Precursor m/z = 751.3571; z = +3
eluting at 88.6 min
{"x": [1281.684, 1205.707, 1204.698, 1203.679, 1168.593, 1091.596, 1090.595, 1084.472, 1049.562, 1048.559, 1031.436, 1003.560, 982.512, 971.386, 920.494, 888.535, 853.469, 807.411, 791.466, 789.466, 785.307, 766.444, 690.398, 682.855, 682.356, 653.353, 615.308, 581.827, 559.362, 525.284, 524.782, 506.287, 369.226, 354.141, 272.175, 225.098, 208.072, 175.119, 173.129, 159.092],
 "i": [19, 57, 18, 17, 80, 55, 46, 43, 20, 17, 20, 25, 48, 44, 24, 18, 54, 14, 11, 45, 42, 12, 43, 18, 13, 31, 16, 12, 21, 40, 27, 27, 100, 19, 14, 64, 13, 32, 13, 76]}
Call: SHEGTSGEWIWESLFHPPR (confidence 99%)
Modifications: none
Calculated mass: 2251.0447 Da
Error: +2.1 ppm
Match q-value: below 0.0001
Protein match: AT-rich interactive domain-containing protein 2 (ARID2, Q68CP9)
Residues: 256-274
Neutral mass: 2251.049 Da
Residues the ladder does not order: S1-H2, G4-E8
Fragment matches: 369.226 -> y3 | 1168.593 -> y9 | 159.092 -> immonium W | 225.098 -> b2 | 853.469 -> y7 | 982.512 -> y8 | 971.386 -> b9 | 1084.472 -> b10 | 785.307 -> b8 | 175.119 -> y1 | 653.353 -> y5 | 506.287 -> y4 | 354.141 -> b3 | 1281.684 -> y10 | 272.175 -> y2 | 766.444 -> y6

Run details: This one is from Homo sapiens. Enzyme: trypsin. The instrument in this experiment was Q Exactive HF; ions were fragmented by HCD.